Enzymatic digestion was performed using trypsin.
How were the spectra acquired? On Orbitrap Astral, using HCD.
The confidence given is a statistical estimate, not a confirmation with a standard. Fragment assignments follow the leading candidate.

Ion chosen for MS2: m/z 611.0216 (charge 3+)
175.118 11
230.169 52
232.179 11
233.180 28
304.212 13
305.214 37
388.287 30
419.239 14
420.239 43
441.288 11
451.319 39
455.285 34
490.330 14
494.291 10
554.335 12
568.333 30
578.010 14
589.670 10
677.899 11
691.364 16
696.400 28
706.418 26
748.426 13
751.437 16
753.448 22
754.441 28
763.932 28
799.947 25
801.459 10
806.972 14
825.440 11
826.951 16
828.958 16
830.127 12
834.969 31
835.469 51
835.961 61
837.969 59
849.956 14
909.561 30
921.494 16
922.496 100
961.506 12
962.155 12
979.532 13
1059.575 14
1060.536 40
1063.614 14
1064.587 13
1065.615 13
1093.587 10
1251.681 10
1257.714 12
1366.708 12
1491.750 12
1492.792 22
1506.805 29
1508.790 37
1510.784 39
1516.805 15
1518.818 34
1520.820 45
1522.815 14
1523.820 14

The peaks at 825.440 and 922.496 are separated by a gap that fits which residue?
The gap is 97.056, which matches proline (P), residue mass 97.053.

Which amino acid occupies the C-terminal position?
K (lysine).

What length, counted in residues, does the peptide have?
The peptide has 8 residues.

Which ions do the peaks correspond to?
ion	m/z
y1 +K[TMTpro]	451.319
y3 +MN	696.400
y4 +E	825.440
y5 +P	922.496
y6^2 +K[TMTpro]	677.899
y7^2 +G	706.418
b1 +[TMTpro]-D	420.239
b3 +GK[TMTpro]	909.561
b3^2	455.285
b5^2 +PE	568.333
tag ion	305.214

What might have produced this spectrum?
{"[TMTpro]-DGK[TMTpro]PEMNK[TMTpro]": "very high"}

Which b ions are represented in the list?
b1, b3 and b5.

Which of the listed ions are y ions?
y1, y3, y4, y5, y6 and y7.

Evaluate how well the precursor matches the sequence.
Calculated m/z 611.0236 implies an error of -3.3 ppm.

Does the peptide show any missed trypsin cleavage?
None were missed.